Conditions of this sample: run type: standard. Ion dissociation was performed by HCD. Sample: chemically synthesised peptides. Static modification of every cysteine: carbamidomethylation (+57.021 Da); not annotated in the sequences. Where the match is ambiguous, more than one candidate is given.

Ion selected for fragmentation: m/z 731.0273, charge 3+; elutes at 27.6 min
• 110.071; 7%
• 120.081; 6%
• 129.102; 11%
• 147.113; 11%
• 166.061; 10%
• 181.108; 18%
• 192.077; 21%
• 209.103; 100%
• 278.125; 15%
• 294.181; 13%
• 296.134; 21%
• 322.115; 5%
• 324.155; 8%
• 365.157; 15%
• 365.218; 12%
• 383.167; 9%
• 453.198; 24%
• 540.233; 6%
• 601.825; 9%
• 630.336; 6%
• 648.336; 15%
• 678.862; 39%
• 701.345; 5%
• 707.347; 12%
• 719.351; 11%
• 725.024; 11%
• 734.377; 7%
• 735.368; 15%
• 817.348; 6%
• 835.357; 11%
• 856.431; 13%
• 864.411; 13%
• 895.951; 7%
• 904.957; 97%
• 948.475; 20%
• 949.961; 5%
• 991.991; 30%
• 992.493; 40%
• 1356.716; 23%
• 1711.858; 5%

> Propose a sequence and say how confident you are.
AHSSPPEEPGPLKESPGEAFK (0.99)

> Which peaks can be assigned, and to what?
y1 +K 147.113, y2 +F 294.181, y3 +A 365.218, y6 +PGE 648.336, y7 +S 735.368, y8 +E 864.411, y11^2+ +PLK 601.825, y12^2+ +G 630.336, y13 +P 1356.716, y13^2+ 678.862, y16 +PEE 1711.858, y16^2+ 856.431, y17^2+ +P 904.957, y18^2+ +S 948.475, y19^2+ +S 991.991, y20^3+ +H 707.347, b2 +AH 209.103, b3 +S 296.134, b4 +S 383.167, b8 835.357, y1-H2O 129.102, y14-H2O^2+ 734.377, y17-H2O^2+ 895.951, b3-H2O 278.125, b4-H2O 365.157, b8-H2O 817.348, a2 181.108, precursor-H2O^3+ 725.024, internal PPE 324.155, internal PPEE 453.198, imm(H) 110.071, imm(F) 120.081, y19^2+ M+1 992.493